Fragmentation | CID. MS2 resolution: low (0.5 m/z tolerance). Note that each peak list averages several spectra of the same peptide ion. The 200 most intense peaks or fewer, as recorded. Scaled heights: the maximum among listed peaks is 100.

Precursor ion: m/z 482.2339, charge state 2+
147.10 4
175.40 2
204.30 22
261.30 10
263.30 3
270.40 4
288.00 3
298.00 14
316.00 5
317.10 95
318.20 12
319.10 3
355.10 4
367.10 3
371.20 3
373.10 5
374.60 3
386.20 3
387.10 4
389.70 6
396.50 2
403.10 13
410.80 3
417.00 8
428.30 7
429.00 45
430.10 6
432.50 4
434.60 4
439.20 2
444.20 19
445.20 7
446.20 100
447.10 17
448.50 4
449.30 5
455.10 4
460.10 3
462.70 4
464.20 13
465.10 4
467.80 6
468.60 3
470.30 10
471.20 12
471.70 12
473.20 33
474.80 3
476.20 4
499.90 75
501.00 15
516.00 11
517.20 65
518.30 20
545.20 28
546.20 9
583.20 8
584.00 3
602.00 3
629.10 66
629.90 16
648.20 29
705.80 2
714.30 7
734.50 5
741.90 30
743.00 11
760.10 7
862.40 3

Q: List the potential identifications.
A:
1. EWMAELGK	confident

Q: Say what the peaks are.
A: [(147.10, "y1"), (204.30, "y2"), (288.00, "a2"), (298.00, "b2-H2O"), (316.00, "b2"), (317.10, "y3"), (429.00, "b3-H2O"), (430.10, "b3-H2O isotope"), (446.20, "y4"), (473.20, "parent-H2O++"), (517.20, "y5"), (518.30, "y5 isotope"), (629.10, "b5-H2O"), (629.90, "b5-H2O isotope"), (648.20, "y6")]

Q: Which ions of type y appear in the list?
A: y1, y2, y3, y4, y5 and y6.

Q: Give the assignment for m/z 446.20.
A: Peak m/z 446.20 -> y4: the last 4 residues (ELGK), charge 1+.